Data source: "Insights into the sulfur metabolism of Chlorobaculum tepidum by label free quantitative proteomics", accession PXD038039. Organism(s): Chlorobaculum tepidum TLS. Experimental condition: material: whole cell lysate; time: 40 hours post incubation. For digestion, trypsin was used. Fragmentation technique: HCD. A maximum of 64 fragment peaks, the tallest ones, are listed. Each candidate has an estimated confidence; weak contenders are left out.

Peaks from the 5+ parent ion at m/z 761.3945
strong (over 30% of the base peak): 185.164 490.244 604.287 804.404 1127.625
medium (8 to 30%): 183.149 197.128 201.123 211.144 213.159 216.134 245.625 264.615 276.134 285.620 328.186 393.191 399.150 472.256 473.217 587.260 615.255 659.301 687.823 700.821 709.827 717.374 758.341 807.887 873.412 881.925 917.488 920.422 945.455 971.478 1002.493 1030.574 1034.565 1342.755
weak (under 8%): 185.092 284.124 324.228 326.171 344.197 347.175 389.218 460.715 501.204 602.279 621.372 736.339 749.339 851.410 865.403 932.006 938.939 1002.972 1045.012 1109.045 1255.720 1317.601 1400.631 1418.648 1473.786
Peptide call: VIDPGEDLHRDPWNTPVFQIMSKPIISINPSMR [99%]
Intensity explained: 72%
Bonds covered: 17 of 32
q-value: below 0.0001
Protein: CBS domain protein (CT2044, Q8KAV7)
Protein positions: 67-99
Fragment matches: 1127.625 y10; 490.244 y4; 185.164 a2; 604.287 y5; 804.404 y7; 183.149 internal PI-CO; 917.488 y8; 276.134 internal FQ; 211.144 internal PI; 216.134 internal SK; 213.159 b2; 197.128 internal PV; 201.123 internal IS; 1342.755 y12; 1030.574 y9; 473.217 y4-NH3; 328.186 b3; 399.150 internal DPGE; 717.374 y6; 971.478 b17++; 393.191 y3; 587.260 y5-NH3; 472.256 internal PVFQ; 873.412 b15++; 245.625 y4++; 389.218 internal FQI; 284.124 internal PGE; 326.171 internal IDP; 324.228 internal PII; 1109.045 b19++; 1473.786 y13; 344.197 internal PVF; 1045.012 b18++; 1255.720 y11; 185.092 internal PS; 347.175 internal MSK